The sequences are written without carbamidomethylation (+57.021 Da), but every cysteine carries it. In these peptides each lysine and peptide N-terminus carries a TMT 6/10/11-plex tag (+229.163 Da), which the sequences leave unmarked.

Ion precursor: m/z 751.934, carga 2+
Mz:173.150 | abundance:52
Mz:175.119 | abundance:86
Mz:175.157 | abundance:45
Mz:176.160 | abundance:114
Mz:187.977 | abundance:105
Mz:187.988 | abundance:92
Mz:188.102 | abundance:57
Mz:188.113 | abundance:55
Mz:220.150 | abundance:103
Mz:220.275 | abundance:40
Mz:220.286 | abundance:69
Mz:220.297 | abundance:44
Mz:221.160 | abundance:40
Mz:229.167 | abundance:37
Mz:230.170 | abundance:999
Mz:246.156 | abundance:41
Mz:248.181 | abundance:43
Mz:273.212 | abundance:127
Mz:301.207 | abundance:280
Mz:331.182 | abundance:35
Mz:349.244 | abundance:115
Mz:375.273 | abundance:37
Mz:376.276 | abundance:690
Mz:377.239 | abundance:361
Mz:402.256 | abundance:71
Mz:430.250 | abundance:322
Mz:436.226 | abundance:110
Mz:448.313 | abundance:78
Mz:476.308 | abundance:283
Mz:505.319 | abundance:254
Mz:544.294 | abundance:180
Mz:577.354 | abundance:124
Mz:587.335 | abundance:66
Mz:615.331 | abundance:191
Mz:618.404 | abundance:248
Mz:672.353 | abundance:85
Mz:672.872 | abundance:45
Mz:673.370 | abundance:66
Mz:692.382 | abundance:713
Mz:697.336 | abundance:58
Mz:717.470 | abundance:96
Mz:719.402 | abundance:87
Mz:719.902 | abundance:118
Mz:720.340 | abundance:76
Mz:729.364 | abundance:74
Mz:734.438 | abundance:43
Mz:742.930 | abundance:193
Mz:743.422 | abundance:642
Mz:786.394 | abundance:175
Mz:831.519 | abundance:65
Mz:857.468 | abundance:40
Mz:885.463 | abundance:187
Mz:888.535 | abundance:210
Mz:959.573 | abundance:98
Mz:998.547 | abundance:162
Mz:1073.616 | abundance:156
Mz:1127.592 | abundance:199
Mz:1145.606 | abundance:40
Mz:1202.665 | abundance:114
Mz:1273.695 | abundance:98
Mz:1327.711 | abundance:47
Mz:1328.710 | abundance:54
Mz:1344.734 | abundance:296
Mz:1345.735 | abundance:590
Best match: AENAGNVLEK (confident, 99%)
Elemental formula: C59[13C]8H113N15[15N]2O21; Explained intensity: 56%; Bonds covered: 9 of 9; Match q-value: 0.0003; Protein: Chemotaxis protein (DQK91_13875, A0A6P1ZE19); Protein's organism: Oceanidesulfovibrio marinus; Precursor neutral mass: 1501.853 Da; Residues whose order the peaks leave open: none
Matched peaks: 230.17 (intact tag); 376.28 (y1); 743.42 (parent-NH3^2+); 430.25 (b2); 301.21 (b1); 505.32 (y2); 618.40 (y3); 888.54 (y6); 1127.59 (b9); 742.93 (parent-H2O^2+); 615.33 (b4); 885.46 (b7); 544.29 (b3); 786.39 (b6); 998.55 (b8); 1073.62 (y8); 273.21 (a1); 1202.67 (y9); 959.57 (y7); 717.47 (y4); 672.35 (b5); 402.26 (a2); 587.34 (a4); 831.52 (y5); 857.47 (a7)

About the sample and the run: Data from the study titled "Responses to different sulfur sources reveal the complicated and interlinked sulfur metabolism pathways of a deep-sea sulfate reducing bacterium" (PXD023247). The biological source of the sample is Oceanidesulfovibrio marinus. Recorded for this sample: run type: fraction series; strain: CS1; material: cells. Digestion was done with trypsin. Setup: Q Exactive Plus, HCD.